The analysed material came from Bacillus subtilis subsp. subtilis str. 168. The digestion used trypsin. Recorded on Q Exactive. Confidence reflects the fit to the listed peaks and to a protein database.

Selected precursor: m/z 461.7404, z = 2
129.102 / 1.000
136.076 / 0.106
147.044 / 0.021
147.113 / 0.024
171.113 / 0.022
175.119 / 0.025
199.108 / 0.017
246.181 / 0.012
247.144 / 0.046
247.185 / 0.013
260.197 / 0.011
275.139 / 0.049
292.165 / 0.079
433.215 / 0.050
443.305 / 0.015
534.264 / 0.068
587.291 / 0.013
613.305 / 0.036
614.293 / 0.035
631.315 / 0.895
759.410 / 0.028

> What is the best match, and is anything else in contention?
YKPTSNGR
Confidence in the match: 0.99

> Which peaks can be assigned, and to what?
175.119 y1, 433.215 y4, 534.264 y5, 631.315 y6, 759.410 y7, 292.165 b2, 613.305 y6-H2O, 614.293 y6-NH3, 275.139 b2-NH3, 171.113 internal-PT-CO, 199.108 internal-PT, 136.076 imm(Y)

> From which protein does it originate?
Large ribosomal subunit protein uL2 (rplB, P42919), residues 6 to 13.

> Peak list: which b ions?
b2.

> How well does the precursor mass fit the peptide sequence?
theoretical_mz=461.7407; error=-0.6 ppm.

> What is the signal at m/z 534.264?
The ion at m/z 534.264 is y5, corresponding to the last 5 residues (TSNGR), charge 1+.